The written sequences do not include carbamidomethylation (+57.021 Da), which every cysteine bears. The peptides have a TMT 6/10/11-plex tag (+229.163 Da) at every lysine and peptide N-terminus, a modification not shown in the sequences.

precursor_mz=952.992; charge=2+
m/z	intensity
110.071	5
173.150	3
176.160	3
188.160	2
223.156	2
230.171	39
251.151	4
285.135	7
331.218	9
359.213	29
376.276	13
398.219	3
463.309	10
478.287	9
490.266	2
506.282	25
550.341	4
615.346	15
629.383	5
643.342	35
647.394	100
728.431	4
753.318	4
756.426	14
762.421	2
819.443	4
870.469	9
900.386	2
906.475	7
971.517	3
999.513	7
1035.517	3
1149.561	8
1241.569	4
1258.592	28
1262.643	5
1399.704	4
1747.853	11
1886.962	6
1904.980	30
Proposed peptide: EFHLNESGDPSSK
Conf.: almost certain, 99%
Chemical formula: C77[13C]8H131N19[15N]2O28
Theoretical neutral mass: 1903.9682 Da
Share of listed intensity explained: 93%
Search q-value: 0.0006
Neutral mass: 1903.969 Da
Order not fixed by the main ion series: none
Interpreted peaks: 376.276 [y1] | 463.309 [y2] | 550.341 [y3] | 647.394 [y4] | 762.421 [y5] | 819.443 [y6] | 906.475 [y7] | 1035.517 [y8] | 1149.561 [y9] | 1262.643 [y10] | 1399.704 [y11] | 359.213 [b1] | 506.282 [b2] | 643.342 [b3] | 756.426 [b4] | 870.469 [b5] | 999.513 [b6] | 1258.592 [b9] | 629.383 [y4-H2O] | 1241.569 [b9-NH3] | 331.218 [a1] | 478.287 [a2] | 615.346 [a3] | 728.431 [a4] | 971.517 [a6] | 1904.980 [p] | 223.156 [HL-CO internal] | 251.151 [HL internal] | 285.135 [FH internal] | 398.219 [FHL internal] | 110.071 [imm H] | 230.171 [whole tag]

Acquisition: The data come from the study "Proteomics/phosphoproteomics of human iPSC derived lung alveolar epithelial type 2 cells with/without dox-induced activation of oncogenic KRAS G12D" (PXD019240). Sample organism: Homo sapiens. Sample conditions: strain: iPSC line with NKX2-1 GFP and SFTPC tdTomato reporters; material: iPSC-derived alveolar epithelial type 2 cells; genotype: doxycycline-inducible KRAS G12D in AAVS1; extract: whole proteome; tmt mix: doxycycline vs vehicle. Digestion protease: trypsin. Mass spectrometer used: Q Exactive HF-X. Multiply charged fragments may be listed at their singly charged m/z, since the data were charge-deconvoluted.